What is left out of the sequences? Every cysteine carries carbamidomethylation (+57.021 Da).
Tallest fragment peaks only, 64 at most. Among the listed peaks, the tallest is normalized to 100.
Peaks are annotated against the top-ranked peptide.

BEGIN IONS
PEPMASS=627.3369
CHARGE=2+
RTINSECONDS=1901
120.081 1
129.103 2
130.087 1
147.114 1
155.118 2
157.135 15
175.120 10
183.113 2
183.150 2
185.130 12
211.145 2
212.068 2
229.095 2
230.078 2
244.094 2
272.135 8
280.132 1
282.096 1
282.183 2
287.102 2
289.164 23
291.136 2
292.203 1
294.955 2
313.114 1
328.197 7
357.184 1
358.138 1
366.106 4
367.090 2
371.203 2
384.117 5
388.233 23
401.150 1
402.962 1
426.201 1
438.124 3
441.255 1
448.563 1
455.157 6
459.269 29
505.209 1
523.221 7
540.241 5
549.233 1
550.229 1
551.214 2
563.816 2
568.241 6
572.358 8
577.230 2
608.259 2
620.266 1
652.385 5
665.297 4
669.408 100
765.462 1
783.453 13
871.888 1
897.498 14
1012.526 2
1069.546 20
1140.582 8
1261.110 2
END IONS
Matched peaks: 175.120: y1, 289.164: y2, 388.233: y3, 459.269: y4, 572.358: y5, 669.408: y6, 783.453: y7, 897.498: y8, 1012.526: y9, 1069.546: y10, 1140.582: y11, 185.130: b2, 272.135: y2-17, 371.203: y3-17, 652.385: y6-17, 568.241: b6-17, 665.297: b7-17, 157.135: a2, 183.150: internal PL-28, 211.145: internal PL, 229.095: internal NN, 230.078: internal DN, 244.094: internal AGD, 282.183: internal PLA, 287.102: internal GDN, 358.138: internal AGDN
Match: IAGDNNPLAVNR
Conf.: 99%
Modifications: none
Elemental formula: C52H88N18O18
Calculated mass: 1252.6524 Da
Intensity explained: 79%
Cleavages seen: 11 of 11
From protein: tRNA (guanine(6)-N(2))-methyltransferase THUMP3 (THUMPD3, Q9BV44)
Position in protein: 347-358
Species: Homo sapiens
Precursor neutral mass: 1252.659 Da
Order not fixed by the main ion series: none

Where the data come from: The sample under study is from Homo sapiens. Which fragmentation method? HCD.